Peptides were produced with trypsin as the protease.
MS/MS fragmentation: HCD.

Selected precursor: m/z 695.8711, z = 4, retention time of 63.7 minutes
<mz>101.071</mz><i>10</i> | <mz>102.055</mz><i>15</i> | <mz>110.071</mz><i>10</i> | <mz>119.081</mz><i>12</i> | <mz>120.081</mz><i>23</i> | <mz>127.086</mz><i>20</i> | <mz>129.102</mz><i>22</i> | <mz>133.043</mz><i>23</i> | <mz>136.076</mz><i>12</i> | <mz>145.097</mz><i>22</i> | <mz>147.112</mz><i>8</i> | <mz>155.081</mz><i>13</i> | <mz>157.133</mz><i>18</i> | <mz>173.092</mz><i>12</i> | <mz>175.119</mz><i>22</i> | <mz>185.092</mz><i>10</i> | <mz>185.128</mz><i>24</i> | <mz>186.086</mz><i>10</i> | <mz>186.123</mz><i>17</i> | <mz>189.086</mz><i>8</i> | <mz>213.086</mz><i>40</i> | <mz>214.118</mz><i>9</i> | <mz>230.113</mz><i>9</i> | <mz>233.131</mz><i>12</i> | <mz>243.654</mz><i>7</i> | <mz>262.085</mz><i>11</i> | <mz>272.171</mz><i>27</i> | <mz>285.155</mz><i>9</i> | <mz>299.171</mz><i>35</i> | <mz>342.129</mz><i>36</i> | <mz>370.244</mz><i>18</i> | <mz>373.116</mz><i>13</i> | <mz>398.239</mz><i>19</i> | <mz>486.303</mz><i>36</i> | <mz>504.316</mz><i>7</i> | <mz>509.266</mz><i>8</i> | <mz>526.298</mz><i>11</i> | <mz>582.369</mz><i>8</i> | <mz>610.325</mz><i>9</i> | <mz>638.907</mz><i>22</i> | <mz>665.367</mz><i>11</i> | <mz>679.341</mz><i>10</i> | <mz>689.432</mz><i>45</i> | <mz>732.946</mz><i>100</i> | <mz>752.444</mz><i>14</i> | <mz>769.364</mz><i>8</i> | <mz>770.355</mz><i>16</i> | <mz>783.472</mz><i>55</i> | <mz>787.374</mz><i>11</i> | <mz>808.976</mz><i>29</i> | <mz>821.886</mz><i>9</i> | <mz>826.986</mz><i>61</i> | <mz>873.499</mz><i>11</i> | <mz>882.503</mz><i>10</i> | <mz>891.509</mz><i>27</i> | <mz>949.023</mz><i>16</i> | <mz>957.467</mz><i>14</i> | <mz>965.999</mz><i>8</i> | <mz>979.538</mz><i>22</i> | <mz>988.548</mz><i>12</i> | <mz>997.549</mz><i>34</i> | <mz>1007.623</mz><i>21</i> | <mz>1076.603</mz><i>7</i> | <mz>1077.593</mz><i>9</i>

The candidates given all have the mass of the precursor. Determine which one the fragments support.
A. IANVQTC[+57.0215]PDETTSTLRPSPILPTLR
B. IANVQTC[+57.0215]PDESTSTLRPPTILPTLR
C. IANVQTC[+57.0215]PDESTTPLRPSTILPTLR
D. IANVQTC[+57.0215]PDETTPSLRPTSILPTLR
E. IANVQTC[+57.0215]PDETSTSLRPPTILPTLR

It is B, IANVQTC[+57.0215]PDESTSTLRPPTILPTLR. Ion types: b and y; matched: 13 for A, 20 for B, 15 for C, 13 for D and 18 for E.

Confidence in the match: very high
Fragment annotation:
732.946	y13^2
826.986	y15^2
783.472	y14^2
689.432	y12^2
213.086	internal PD
486.303	y4
342.129	internal PDE
299.171	b3
997.549	y18^2
891.509	y16^2
185.128	b2
133.043	imm C(cam)
175.119	y1
638.907	y11^2
1007.623	y9
398.239	b4
370.244	a4
157.133	a2
186.123	y3-H2O^2
770.355	b7-NH3
949.023	y17^2
102.055	imm E
373.116	internal C[+57.0215]PD
988.548	y18-H2O^2
262.085	internal TC[+57.0215]
665.367	y18^3
526.298	b5
787.374	b7
101.071	imm Q
186.086	internal AN
185.092	internal PD-CO
882.503	y16-H2O^2
214.118	internal NV
285.155	internal ANV
230.113	internal QT
582.369	y10^2
509.266	b5-NH3
189.086	internal ST
769.364	b7-H2O
504.316	y9^2
243.654	y4^2